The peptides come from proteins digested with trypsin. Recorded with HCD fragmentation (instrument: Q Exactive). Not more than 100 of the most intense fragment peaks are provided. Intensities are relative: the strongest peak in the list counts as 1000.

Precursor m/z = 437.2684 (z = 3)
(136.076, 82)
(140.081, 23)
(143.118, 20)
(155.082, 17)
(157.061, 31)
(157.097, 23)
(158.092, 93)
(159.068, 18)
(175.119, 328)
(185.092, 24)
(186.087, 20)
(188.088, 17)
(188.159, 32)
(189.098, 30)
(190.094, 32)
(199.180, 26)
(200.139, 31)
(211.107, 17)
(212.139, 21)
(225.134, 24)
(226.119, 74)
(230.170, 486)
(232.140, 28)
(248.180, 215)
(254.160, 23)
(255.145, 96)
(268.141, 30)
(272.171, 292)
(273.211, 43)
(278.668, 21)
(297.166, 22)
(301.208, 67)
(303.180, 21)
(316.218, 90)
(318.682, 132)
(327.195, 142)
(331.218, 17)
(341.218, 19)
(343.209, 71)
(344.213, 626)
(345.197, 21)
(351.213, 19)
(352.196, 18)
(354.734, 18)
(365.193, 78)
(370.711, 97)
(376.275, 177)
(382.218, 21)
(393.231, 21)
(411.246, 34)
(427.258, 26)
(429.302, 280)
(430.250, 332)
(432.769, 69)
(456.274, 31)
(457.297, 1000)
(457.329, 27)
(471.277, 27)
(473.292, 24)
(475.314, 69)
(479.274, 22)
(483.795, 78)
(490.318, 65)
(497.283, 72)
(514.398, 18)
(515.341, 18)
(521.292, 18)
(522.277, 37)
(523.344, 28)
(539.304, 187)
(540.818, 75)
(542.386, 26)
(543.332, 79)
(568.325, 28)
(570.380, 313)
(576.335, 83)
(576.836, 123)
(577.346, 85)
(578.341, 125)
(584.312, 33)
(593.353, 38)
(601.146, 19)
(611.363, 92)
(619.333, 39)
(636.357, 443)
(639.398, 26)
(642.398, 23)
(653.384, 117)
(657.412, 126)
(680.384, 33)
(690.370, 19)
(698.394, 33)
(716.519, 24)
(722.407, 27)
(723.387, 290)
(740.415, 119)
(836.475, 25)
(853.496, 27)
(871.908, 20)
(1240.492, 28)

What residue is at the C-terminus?
Arginine, symbol R.

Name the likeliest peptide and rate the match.
[+229.1629]-NLLSPQRPR
ID confidence: 99%

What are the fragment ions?
457.297	b2
344.213	b1
230.170	cleaved tag
636.357	y5-NH3
175.119	y1
570.380	b3
272.171	y2
723.387	y6-NH3
429.302	a2
539.304	y4-NH3
327.195	y5^2
318.682	y5-NH3^2
657.412	b4
740.415	y6
653.384	y5
370.711	y6^2
255.145	y2-NH3
158.092	y1-NH3
316.218	a1
483.795	y8^2
226.119	internal-PQ
411.246	y3-NH3
722.407	y6-H2O
853.496	y7
542.386	a3
639.398	b4-H2O
836.475	y7-NH3
185.092	internal-SP
157.097	internal-SP-CO
254.160	y2-H2O
479.274	internal-PQRP
382.218	internal-PQR
278.668	y4^2